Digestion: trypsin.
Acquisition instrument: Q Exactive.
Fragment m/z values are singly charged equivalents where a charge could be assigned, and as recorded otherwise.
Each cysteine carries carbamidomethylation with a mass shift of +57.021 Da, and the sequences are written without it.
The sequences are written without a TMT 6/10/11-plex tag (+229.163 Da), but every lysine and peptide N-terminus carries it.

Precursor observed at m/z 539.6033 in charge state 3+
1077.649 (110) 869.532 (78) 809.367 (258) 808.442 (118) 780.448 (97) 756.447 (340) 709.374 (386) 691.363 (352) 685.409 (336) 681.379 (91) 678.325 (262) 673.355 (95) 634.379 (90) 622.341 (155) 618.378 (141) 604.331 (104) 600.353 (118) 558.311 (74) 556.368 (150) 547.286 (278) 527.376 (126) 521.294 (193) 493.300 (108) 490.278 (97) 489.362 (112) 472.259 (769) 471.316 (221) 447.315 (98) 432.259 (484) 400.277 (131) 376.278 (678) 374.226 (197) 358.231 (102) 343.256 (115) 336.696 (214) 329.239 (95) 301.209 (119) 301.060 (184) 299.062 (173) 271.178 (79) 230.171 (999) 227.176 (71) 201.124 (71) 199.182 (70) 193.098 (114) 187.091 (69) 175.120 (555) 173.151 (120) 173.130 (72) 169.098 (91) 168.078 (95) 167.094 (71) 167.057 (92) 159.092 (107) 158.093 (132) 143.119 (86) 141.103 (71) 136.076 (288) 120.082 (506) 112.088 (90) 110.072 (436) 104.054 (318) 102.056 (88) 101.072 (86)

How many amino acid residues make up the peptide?
13 residues long.

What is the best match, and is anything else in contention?
SGFTSVMMDGSLR, firm

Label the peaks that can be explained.
175.120 y(1); 432.259 y(4); 547.286 y(5); 678.325 y(6); 809.367 y(7); 374.226 b(2); 521.294 b(3); 622.341 b(4); 709.374 b(5); 808.442 b(6); 158.093 y(1)-NH3; 271.178 y(2)-NH3; 604.331 b(4)-H2O; 691.363 b(5)-H2O; 493.300 a(3); 681.379 a(5); 780.448 a(6); 104.054 immonium M; 112.088 immonium R-NH3; 120.082 immonium F; 230.171 cleaved tag

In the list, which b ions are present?
b2, b3, b4, b5 and b6.

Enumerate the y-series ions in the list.
y1, y4, y5, y6 and y7.